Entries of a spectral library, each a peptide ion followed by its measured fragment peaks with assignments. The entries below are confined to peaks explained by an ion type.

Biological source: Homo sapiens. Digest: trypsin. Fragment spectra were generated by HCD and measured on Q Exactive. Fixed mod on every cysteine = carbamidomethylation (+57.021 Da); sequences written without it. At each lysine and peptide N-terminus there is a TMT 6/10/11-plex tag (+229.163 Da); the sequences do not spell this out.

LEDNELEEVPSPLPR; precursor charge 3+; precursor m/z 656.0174
666.393 (int. 100) (y6)
830.409 (int. 71) (b5)
102.055 (int. 51) (E immonium)
255.145 (int. 34) (y2-NH3)
587.323 (int. 27) (b3)
482.308 (int. 25) (y4)
701.367 (int. 23) (b4)
230.170 (int. 23) (cleaved tag)
175.119 (int. 23) (y1)
272.172 (int. 17) (y2)
185.092 (int. 15) (int(PS))
802.414 (int. 15) (a5)
157.097 (int. 14) (int(PS-CO))
943.493 (int. 13) (b6)
241.082 (int. 13) (int(EE-H2O))
259.092 (int. 13) (int(EE))
343.254 (int. 12) (b1)
1072.537 (int. 11) (b7)
183.149 (int. 10) (int(PL-CO))
243.134 (int. 10) (int(EL))
229.118 (int. 9) (int(EV))
472.297 (int. 9) (b2)
569.344 (int. 9) (y5)
167.082 (int. 9) (int(PS-H2O))
765.462 (int. 8) (y7)
648.383 (int. 7) (y6-H2O)
215.139 (int. 7) (int(EL-CO))
395.228 (int. 6) (int(PSPL))
158.092 (int. 6) (y1-NH3)
201.123 (int. 6) (int(EV-CO))
112.087 (int. 6) (R-NH3 immonium)
894.501 (int. 6) (y8)
1201.577 (int. 6) (b8)
333.701 (int. 6) (y6++)
211.144 (int. 5) (int(PL))
231.097 (int. 5) (int(EE-CO))
241.658 (int. 5) (y4++)
1023.547 (int. 4) (y9)
465.282 (int. 4) (y4-NH3)
315.260 (int. 4) (a1)
197.128 (int. 4) (int(VP))
Estimated confidence: 0.99

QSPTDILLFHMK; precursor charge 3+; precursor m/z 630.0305
758.387 (int. 100) (b5)
507.316 (int. 82) (y2)
110.072 (int. 80) (H immonium)
376.275 (int. 61) (y1)
230.170 (int. 44) (cleaved tag)
120.081 (int. 42) (F immonium)
322.691 (int. 40) (y3++)
871.471 (int. 39) (b6)
644.374 (int. 37) (y3)
445.261 (int. 29) (b2)
791.443 (int. 20) (y4)
984.556 (int. 19) (b7)
358.229 (int. 19) (b1)
285.134 (int. 16) (int(FH))
269.106 (int. 9) (int(HM))
330.234 (int. 8) (a1)
314.135 (int. 8) (int(PTD))
904.528 (int. 8) (y5)
1097.640 (int. 7) (b8)
257.140 (int. 7) (int(FH-CO))
296.124 (int. 6) (int(PTD-H2O))
396.225 (int. 6) (y4++)
643.362 (int. 6) (b4)
Estimated confidence: 0.99

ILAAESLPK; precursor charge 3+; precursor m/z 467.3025
473.328 (int. 100) (y2)
527.375 (int. 47) (b3)
376.275 (int. 40) (y1)
230.170 (int. 38) (cleaved tag)
237.168 (int. 32) (y2++)
598.412 (int. 32) (b4)
456.338 (int. 26) (b2)
727.454 (int. 24) (b5)
343.254 (int. 23) (b1)
796.475 (int. 21) (b6-H2O)
102.055 (int. 13) (E immonium)
814.486 (int. 12) (b6)
315.259 (int. 10) (a1)
699.459 (int. 5) (a5)
201.087 (int. 3) (int(AE))
499.380 (int. 3) (a3)
786.490 (int. 3) (a6)
570.417 (int. 2) (a4)
428.343 (int. 2) (a2)
673.443 (int. 1) (y4)
Estimated confidence: 0.99